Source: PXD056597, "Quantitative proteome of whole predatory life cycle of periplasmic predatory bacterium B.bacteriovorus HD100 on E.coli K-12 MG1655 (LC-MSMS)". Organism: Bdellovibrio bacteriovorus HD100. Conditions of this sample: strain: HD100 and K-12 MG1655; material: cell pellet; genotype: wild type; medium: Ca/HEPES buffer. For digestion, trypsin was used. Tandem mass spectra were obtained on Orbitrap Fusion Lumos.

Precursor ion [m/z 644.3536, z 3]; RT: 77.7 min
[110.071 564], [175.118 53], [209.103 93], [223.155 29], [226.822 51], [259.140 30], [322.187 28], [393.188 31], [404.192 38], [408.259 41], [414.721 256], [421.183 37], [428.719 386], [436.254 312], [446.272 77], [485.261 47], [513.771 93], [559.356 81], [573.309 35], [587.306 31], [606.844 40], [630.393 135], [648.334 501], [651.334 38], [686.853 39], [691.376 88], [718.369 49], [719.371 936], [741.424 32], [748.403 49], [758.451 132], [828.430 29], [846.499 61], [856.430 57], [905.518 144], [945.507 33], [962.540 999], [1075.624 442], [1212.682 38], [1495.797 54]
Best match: [TMTpro]-MPDAHIGFQALGLTR (confident)
Modifications: a TMTpro tag on the N-terminus
Molecular formula: C80[13C]7H140N22[15N]2O23S
Theoretical neutral mass: 1930.0419 Da
Bond coverage: 11 of 14
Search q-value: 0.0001
Protein match: Phosphatidylglycerol--prolipoprotein diacylglyceryl transferase (lgt, P60967)
Protein positions: 297-311
Protein's organism: Bdellovibrio bacteriovorus
Residues the ladder does not order: P2-D3, G12-T14
Peak labels: y9 962.540, b4 719.371, immonium H 110.071, b3 648.334, y10 1075.624, b5^2 428.719, b1 436.254, y8 905.518, y6 630.393, y7 758.451, b7^2 513.771, int. AH 209.103, a4 691.376, y5 559.356, y4 446.272, b5 856.430, y14 1495.797, y1 175.118, y14^2 748.403, b6^2 485.261, a1 408.259, y11^2 606.844, b10^2 686.853, b9^2 651.334, int. GFQA 404.192, y11 1212.682, int. PDAH 421.183, y9-NH3 945.507, y7-NH3 741.424, b8^2 587.306, y2-NH3 259.140, a5 828.430, int. AHI 322.187